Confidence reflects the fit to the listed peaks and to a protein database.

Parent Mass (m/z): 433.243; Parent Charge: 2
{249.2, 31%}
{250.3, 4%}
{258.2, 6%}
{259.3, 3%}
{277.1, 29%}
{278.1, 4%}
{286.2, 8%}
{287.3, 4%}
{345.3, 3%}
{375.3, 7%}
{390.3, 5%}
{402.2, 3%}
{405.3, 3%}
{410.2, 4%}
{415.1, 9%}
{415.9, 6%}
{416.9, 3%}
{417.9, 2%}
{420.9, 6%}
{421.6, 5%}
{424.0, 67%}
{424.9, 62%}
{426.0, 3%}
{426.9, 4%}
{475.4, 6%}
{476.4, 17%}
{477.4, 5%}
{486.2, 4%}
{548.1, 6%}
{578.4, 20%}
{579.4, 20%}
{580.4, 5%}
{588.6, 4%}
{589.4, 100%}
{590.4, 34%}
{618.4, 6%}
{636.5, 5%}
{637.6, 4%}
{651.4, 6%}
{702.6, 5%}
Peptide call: YLISNGAK
Confidence: 95%
Molecular formula: C39H64N10O12 | Calculated mass: 864.4705 Da | Cleavages seen: 3 of 7 | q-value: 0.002
Fragment matches: 476.4: y5; 589.4: y6; 277.1: b2; 390.3: b3; 477.4: b4; 258.2: y3-NH3; 249.2: a2; 424.0: prec-H2O(2+); 590.4: y6 isotope

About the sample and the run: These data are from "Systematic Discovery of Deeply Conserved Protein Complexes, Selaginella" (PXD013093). Source species: Selaginella moellendorffii. The sample: run type: fraction series; material: green tissue; extract: native protein extract, size exclusion chromatography; fraction: SEC fraction 04. Digestion of the proteins employed trypsin. The measurements were made on Orbitrap Fusion Lumos. Fragment masses are of low resolution, good to about 0.5 m/z.